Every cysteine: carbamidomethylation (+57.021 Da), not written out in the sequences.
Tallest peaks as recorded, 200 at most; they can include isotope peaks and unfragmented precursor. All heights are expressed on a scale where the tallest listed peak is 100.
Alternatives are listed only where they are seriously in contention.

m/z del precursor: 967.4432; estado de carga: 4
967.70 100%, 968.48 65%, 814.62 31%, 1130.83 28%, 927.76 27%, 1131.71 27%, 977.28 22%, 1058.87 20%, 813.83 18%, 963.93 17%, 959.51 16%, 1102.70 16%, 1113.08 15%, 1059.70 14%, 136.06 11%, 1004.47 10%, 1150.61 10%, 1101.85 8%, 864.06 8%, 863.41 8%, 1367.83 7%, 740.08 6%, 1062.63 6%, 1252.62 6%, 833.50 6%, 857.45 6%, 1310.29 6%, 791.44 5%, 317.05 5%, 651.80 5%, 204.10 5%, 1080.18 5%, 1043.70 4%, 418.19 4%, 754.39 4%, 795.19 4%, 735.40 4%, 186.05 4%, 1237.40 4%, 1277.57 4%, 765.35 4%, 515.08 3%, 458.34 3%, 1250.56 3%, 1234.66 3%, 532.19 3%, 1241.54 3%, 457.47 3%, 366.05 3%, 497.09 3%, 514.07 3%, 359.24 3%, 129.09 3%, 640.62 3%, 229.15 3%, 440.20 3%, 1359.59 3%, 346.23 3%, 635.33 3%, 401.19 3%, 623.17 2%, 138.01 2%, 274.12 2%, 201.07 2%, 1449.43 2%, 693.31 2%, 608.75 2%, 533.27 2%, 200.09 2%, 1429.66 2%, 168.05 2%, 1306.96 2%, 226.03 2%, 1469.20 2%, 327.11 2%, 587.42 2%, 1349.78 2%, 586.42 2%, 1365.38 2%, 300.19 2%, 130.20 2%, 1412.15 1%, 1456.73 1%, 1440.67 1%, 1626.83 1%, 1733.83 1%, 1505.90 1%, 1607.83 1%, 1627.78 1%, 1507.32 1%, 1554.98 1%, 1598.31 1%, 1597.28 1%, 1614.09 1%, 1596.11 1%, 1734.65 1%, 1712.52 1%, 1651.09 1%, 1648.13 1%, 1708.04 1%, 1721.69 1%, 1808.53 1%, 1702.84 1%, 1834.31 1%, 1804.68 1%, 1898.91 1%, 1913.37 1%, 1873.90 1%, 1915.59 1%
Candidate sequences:
1. QGMTGGPNNGGYDDDQGSYVQVPHDHVAYRYEVLK	99%
Modifications: none | Chemical formula: C167H244N48O57S | Explained intensity: 35% | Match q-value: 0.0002 | Precursor neutral mass: 3865.744 Da
Fragment ions:
- 359.24: y3 +VLK
- 1277.57: y10
- 765.35: y12^2+ +HD
- 1626.83: y13 +P
- 813.83: y13^2+
- 863.41: y14^2+ +V
- 927.76: y15^2+ +Q
- 977.28: y16^2+ +V
- 1058.87: y17^2+ +Y
- 1101.85: y18^2+ +S
- 735.40: y18^3+
- 1130.83: y19^2+ +G
- 754.39: y19^3+
- 1252.62: y21^2+ +DQ
- 1505.90: y26^2+
- 1004.47: y26^3+
- 1080.18: y28^3+ +NN
- 1150.61: y31^3+ +GGP
- 186.05: b2 +QG
- 317.05: b3 +M
- 418.19: b4 +T
- 532.19: b6 +GG
- 857.45: b9 +PNN
- 1607.83: b16
- 129.09: y1-18
- 168.05: b2-18
- 300.19: b3-17
- 401.19: b4-17
- 514.07: b6-18
- 515.08: b6-17
- 1062.63: b21-18^2+
- 136.06: imm. Y
- 1627.78: y13 isotope

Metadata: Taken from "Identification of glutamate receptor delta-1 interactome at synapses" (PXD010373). The sample under study is from Mus musculus. Experimental condition: strain: Swiss; material: brain synaptic membrane fraction; time: postnatal day 15; extract: immunoprecipitation, on-bead tryptic digest. Proteins were digested with trypsin. For these measurements the instrument was Orbitrap Fusion Lumos and fragmentation was done by HCD. Fragment tolerance: 0.5 m/z.